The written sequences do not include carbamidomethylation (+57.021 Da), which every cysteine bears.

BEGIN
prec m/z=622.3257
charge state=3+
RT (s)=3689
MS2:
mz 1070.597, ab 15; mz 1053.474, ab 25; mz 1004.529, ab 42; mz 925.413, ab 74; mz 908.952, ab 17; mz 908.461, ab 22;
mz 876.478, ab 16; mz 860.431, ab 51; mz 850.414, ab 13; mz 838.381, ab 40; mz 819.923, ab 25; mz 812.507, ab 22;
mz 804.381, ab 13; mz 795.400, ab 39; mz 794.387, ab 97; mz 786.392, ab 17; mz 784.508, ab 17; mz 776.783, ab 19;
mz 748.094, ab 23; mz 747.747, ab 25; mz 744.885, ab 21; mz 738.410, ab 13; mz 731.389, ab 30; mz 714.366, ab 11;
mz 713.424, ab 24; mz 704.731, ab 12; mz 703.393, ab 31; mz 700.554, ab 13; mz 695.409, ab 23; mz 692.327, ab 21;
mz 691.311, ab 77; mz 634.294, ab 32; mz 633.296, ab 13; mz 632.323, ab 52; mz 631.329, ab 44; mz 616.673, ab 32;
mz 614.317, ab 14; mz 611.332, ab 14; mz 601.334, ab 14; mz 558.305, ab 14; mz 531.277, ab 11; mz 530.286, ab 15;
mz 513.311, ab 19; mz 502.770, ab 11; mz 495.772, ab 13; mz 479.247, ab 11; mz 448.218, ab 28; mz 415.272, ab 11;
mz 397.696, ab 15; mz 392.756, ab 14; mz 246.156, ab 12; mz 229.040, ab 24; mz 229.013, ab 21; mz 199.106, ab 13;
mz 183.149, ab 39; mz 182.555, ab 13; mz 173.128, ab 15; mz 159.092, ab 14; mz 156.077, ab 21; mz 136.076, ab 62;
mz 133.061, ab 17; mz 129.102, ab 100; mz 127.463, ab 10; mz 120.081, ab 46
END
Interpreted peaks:
m/z 120.081: imm F
m/z 159.092: imm W
m/z 246.156: y2
m/z 448.218: y4
m/z 513.311: b4
m/z 634.294: y5
m/z 691.311: y6
m/z 695.409: b6-H2O
m/z 713.424: b6
m/z 812.507: b7
m/z 838.381: y7
m/z 860.431: y15-NH3++
m/z 925.413: y8
m/z 1053.474: y9
Top candidate: KRLDVTVQSFGWSDRA 0.99
Mods: none
Formula: C82H129N25O25
Calculated mass: 1863.9591 Da
Mass error: -2.1 ppm
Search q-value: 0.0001
Measured neutral mass: 1863.955 Da

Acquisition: Taxon: Homo sapiens. 1% sarkosyl extraction of frontal cortex, 100,000g pellet, trypsin or Lys-N digestion, stable isotope labelled standards, label-free LC-MS/MS on Orbitrap. The sample: material: frontal cortex; clinical group: Alzheimer's disease. Digestion: Lys-N. Fragment spectra were generated by HCD and measured on Orbitrap Eclipse.